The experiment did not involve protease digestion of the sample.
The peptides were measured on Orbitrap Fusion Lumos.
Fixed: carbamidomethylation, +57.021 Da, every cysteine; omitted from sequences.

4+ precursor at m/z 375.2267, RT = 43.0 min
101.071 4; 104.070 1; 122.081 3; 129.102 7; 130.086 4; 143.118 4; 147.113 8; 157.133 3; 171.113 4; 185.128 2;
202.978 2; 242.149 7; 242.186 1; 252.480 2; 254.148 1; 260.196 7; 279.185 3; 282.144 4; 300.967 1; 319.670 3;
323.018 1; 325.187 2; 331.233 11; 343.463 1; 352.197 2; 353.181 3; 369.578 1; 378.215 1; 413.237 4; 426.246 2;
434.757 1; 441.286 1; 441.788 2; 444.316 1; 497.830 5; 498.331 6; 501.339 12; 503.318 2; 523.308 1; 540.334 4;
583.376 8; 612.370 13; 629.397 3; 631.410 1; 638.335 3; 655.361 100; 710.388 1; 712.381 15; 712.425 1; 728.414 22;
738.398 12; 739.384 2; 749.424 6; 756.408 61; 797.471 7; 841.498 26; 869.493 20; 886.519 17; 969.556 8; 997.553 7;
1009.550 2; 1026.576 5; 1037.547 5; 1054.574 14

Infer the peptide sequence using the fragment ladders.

The precursor's neutral mass is 1496.878 Da, given m/z 375.2267 and charge 4+.

y series, read from the C-terminus, starting from water plus a proton (19.018):
y1 147.113: +128.095 = K
y2 260.196: +113.083 = L/I
y3 331.233: +71.037 = A
y4 444.316: +113.083 = L/I
y5 501.339: +57.023 = G
y6 629.397: +128.058 = Q
Delta mass, final y ion to intact peptide (MH+): 868.49 = an unread stretch

Reading from the N-terminal end, the b series starts at a proton (1.007):
b? 540.334: +539.327 = an unread stretch
b? 655.361: +115.027 = D
b? 756.408: +101.047 = T
b? 869.493: +113.085 = L/I
b? 997.553: +128.060 = Q
b? 1054.574: +57.021 = G

So far the sequence reads [539.327 Da]DTLQGLALK, with masses in place of the unread parts. Any L could be I.

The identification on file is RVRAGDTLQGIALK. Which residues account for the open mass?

Gap 539.327 -> RVRAG (539.329)
Peptide mass: 1496.879 Da (calculated).

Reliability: very strong, 99%
Annotated peaks: 655.361 b6+, 756.408 b7+, 841.498 a8+, 728.414 a7+, 869.493 b8+, 1054.574 b10+, 612.370 y6-NH3+, 738.398 b7-H2O+, 501.339 y5+, 331.233 y3+, 969.556 a9+, 147.113 y1+, 242.149 int LQ, 997.553 b9+, 129.102 y1-H2O+, 260.196 y2+, 1037.547 b10-NH3+, 1026.576 a10+, 171.113 int GI, 130.086 y1-NH3+, 101.071 Imm-Q, 540.334 b5+, 143.118 int GI-CO, 629.397 y6+, 638.335 b6-NH3+, 319.670 b6-NH3++, 157.133 int IA-CO, 739.384 b7-NH3+, 185.128 int IA, 426.246 b8-H2O++, 352.197 b10+++, 444.316 y4+, 523.308 b5-NH3+, 242.186 y2-H2O+